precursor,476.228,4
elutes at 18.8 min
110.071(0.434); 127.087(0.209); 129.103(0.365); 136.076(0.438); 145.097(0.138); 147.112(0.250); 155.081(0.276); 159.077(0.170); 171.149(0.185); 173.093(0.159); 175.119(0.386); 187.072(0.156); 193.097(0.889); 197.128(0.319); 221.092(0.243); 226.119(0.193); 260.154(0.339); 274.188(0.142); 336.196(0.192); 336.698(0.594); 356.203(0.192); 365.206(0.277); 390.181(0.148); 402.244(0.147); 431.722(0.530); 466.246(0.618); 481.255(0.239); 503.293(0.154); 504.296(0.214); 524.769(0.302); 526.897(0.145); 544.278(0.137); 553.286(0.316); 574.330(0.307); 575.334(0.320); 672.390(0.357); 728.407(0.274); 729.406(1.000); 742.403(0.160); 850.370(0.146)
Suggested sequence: TLHSDNEGSVIDDSRTR
Conf.: fairly confident
Molecular formula: C75H124N26O32
Monoisotopic mass: 1900.8875 Da
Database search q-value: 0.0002
Stretches of unproven order: T1-E7, I11-D13, S14-T16
Peak assignments:
* 110.07 = immonium H
* 175.12 = y1
* 197.13 = b2-H2O
* 260.15 = y4(2+)
* 431.72 = y7(2+)
* 481.26 = y8(2+)
* 524.77 = y9(2+)
* 544.28 = y10-H2O(2+)
* 553.29 = y10(2+)
Probably mixed in: GYGPATQVR (2+, m/z 474.75): b2 221.09, y2 274.19, y3 402.24, y4 503.29, y5 574.33, y7 728.41

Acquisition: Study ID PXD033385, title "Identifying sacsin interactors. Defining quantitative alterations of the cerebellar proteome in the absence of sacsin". The study's record names Homo sapiens and Mus musculus. Experimental condition: strain: C57BL/6; material: cerebellum; genotype: Sacs knockout; extract: whole tissue lysate (8 M urea); method: Orbitrap Exploris 480. The protease used was trypsin. Frag. method: HCD.